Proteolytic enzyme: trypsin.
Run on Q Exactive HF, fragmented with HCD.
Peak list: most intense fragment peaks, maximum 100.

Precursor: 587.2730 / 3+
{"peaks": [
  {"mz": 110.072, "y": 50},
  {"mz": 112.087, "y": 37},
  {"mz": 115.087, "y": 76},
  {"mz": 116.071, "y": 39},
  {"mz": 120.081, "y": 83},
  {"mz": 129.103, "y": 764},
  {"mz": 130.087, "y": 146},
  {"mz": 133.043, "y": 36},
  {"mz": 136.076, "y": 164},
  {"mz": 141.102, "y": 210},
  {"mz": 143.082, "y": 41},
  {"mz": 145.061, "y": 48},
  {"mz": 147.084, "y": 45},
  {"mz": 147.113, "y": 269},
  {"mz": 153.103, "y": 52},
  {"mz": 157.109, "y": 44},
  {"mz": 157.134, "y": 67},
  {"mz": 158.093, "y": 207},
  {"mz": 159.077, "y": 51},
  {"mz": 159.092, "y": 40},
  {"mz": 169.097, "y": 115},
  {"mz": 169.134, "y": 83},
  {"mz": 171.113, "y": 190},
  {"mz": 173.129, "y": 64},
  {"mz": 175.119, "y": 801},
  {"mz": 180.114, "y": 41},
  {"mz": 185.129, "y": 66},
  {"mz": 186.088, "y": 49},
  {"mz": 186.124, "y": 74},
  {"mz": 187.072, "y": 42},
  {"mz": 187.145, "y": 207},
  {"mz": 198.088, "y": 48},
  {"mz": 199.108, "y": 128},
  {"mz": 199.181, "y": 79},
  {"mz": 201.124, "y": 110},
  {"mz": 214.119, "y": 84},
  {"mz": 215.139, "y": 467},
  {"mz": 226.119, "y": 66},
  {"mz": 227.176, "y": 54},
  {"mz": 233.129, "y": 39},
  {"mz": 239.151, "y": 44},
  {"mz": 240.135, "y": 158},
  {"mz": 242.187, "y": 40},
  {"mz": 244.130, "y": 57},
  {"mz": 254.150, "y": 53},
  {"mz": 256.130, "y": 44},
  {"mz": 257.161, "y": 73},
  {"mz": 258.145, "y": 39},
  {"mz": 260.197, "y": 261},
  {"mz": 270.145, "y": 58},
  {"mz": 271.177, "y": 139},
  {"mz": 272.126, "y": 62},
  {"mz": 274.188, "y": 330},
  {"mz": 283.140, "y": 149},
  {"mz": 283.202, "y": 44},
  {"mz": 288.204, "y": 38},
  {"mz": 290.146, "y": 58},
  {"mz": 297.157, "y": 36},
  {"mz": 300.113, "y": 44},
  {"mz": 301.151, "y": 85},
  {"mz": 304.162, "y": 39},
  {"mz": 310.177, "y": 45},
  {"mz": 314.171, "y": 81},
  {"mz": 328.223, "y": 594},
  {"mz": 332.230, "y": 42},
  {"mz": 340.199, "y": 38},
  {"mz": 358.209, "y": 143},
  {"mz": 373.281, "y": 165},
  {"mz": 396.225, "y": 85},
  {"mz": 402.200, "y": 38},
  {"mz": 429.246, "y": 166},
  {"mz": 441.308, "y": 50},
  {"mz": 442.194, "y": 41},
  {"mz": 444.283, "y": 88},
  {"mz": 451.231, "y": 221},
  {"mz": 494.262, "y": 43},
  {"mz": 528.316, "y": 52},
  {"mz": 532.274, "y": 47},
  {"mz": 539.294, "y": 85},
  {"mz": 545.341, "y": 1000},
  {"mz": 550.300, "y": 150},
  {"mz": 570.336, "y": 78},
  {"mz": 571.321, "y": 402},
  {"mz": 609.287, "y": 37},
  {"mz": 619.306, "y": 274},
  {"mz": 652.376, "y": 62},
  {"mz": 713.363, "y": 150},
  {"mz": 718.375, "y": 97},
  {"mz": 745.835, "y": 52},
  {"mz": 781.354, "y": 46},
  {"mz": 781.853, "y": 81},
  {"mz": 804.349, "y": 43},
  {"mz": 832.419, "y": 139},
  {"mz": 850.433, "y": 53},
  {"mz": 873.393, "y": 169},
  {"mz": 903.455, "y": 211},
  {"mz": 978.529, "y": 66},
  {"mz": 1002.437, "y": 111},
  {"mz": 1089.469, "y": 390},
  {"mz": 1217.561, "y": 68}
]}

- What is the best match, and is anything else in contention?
  TPASGEKSEC(cam)YVFER - 0.99

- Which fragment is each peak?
  y1 (175.119), y2 (304.162), y3 (451.231), y3^2 (226.119), y4 (550.300), y5 (713.363), y6 (873.393), y7 (1002.437), y8 (1089.469), y9 (1217.561), y9^2 (609.287), y12^2 (745.835), y13^2 (781.354), b2 (199.108), b3 (270.145), y1-H2O (157.109), y1-NH3 (158.093), a2 (171.113), int. PAS (256.130), int. SGEK (402.200), int. PASGE (442.194), imm. R-NH3 (112.087), imm. F (120.081), imm. C(cam) (133.043), imm. Y (136.076), y13^2 M+1 (781.853)
Probably co-isolated: DGVANVSIEDR (2+, m/z 587.79): b3 (272.126), y2 (290.146), y4 (532.274), y5 (619.306), y6 (718.375), y7 (832.419), y8 (903.455)